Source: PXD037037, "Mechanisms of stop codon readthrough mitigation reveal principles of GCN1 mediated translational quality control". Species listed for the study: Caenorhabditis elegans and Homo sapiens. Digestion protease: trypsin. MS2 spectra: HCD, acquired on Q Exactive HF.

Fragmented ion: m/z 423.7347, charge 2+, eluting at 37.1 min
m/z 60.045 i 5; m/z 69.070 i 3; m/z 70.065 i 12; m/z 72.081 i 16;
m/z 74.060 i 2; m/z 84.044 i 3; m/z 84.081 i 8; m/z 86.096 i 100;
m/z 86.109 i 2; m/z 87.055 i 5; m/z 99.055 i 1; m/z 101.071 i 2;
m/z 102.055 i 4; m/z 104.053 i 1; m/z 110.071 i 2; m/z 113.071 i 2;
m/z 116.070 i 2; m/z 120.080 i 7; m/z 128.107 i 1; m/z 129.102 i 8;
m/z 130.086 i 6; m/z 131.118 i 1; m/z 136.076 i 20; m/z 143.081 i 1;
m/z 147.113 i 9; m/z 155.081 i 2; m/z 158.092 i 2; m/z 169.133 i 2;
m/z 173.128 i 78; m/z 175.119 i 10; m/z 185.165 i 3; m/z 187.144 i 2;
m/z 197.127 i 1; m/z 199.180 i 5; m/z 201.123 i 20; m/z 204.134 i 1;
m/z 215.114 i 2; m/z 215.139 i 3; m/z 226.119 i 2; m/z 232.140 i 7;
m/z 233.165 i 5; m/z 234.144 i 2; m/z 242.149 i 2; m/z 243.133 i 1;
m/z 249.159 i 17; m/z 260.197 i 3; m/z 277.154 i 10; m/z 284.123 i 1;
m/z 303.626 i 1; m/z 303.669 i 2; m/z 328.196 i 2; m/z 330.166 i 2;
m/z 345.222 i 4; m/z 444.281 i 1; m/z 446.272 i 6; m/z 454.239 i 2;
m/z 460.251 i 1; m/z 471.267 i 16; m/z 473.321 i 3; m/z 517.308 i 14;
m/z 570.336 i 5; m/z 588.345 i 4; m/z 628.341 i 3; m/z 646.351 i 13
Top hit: SLEATLGR
Posterior probability: 99%
PTMs: none; Matched intensity: 59%; Bond coverage: 6 of 7; Taxon: Homo sapiens
Explained peaks: {"60.045": "a1", "74.060": "T immonium", "84.044": "E-18 immonium", "86.096": "L/I immonium", "102.055": "E immonium", "158.092": "y1-17", "173.128": "a2", "175.119": "y1", "187.144": "int. TL-28", "197.127": "int. TL-18", "201.123": "b2", "215.114": "y2-17", "215.139": "int. TL", "232.140": "y2", "243.133": "int. LE", "328.196": "y3-17", "330.166": "b3", "345.222": "y3", "446.272": "y4", "517.308": "y5", "628.341": "y6-18", "646.351": "y6"}